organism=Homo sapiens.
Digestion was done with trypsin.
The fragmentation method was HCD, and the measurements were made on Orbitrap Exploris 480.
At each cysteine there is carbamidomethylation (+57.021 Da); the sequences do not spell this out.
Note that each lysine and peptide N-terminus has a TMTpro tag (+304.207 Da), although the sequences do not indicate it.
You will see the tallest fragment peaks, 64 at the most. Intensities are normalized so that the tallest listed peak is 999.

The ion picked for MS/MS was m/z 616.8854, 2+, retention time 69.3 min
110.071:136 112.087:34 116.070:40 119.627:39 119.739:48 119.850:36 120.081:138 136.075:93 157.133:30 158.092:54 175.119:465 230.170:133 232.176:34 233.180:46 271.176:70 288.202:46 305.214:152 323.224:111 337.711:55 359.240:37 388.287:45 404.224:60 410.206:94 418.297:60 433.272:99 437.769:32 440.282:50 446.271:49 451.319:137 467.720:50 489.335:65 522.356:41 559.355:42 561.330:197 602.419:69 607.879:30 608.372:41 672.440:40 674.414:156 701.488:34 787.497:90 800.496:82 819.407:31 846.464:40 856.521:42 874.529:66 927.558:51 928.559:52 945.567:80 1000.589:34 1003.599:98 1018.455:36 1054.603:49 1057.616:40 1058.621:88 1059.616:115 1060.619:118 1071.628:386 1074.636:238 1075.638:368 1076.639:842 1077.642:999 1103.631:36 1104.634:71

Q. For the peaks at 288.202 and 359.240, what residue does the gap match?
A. gap=71.038; residue=alanine (A); residue mass=71.037

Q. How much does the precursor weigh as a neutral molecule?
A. It is 1231.756 Da, since (m/z − 1.00728) × 2 gives that value.

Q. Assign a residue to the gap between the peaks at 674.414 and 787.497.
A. A residue mass of 113.084, that of leucine or isoleucine (L/I), matches the observed gap of 113.083.

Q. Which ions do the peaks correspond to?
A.
- y1, 175.119
- y2, 288.202
- y3, 359.240
- y4, 446.271
- y5, 559.355
- y6, 672.440
- y7, 800.496
- b1, 433.272
- b2, 561.330
- b3, 674.414
- b4, 787.497
- b5, 874.529
- b6, 945.567
- y1-NH3, 158.092
- y2-NH3, 271.176
- b5-H2O, 856.521
- b6-H2O, 927.558
- prec-H2O++, 607.879
- prec-NH3++, 608.372
- R-NH3 immonium, 112.087
- cleaved tag, 305.214
- b6-H2O M+1, 928.559

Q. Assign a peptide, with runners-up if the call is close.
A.
1) QQLLSAIR | 0.99
Probable co-eluting peptide: IALVITDGRSDTQR/3 at m/z 617.02, with y3 404.224, b2 489.335, b3 602.419, b4 701.488, y7 819.407